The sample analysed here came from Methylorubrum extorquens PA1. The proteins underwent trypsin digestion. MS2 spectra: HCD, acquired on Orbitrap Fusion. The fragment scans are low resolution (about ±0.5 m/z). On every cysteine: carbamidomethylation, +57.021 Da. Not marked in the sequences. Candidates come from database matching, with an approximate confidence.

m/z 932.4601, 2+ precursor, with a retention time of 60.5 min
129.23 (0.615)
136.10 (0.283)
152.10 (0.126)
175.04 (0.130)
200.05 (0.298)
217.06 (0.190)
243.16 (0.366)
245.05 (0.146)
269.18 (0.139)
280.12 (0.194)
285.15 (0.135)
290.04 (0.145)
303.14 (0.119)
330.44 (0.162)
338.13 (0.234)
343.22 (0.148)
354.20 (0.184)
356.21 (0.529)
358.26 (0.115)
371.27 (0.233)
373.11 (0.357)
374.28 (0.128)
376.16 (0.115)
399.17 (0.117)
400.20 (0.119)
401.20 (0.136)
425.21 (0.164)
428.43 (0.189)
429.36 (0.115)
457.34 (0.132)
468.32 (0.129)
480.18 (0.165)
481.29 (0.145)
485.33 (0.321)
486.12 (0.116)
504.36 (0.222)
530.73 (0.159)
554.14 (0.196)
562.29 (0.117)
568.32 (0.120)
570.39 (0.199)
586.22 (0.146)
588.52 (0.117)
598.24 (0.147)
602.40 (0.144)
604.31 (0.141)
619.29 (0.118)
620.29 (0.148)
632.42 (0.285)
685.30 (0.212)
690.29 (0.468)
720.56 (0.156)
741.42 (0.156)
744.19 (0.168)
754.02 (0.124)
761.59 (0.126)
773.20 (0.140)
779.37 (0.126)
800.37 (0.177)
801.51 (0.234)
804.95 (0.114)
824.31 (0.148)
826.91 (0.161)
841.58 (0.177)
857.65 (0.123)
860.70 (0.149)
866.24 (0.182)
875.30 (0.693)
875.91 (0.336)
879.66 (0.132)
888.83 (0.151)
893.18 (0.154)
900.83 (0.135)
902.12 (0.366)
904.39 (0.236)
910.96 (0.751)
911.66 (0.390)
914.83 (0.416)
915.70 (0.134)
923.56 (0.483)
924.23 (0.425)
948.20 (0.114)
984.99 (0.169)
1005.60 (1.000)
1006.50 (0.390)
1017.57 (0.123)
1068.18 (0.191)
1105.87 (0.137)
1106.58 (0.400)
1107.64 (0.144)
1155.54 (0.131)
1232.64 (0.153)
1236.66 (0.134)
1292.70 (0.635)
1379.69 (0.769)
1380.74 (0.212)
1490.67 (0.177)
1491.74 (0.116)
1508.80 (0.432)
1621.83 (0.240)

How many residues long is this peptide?
17 residues.

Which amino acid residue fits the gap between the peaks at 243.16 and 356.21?
A difference of 113.05 is observed; it matches leucine or isoleucine (L/I), residue mass 113.08.

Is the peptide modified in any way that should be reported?
Yes, modified as follows: carbamylation on the N-terminus.

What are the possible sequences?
{"(+43.01)-AKIESGETPFETVAADR": 0.85, "another sequence or form": 0.15}

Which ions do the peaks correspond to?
{"175.04": "y1", "243.16": "b2", "343.22": "y3-H2O", "356.21": "b3", "457.34": "a4", "468.32": "b4-NH3", "485.33": "b4", "632.42": "y6", "690.29": "y13^2", "741.42": "b7-NH3", "875.30": "y16^2", "923.56": "parent-H2O^2", "1005.60": "y9", "1006.50": "y9 M+1", "1106.58": "y10", "1107.64": "y10 M+1", "1232.64": "b11", "1292.70": "y12", "1379.69": "y13", "1380.74": "y13 M+1", "1508.80": "y14", "1621.83": "y15"}

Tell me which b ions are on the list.
b2, b3, b4 and b11.

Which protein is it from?
Parvulin-like PPIase (KEC54_26695, A0AAX3WEU1), residues 291 to 307; it is shared, with other genes numbering 2.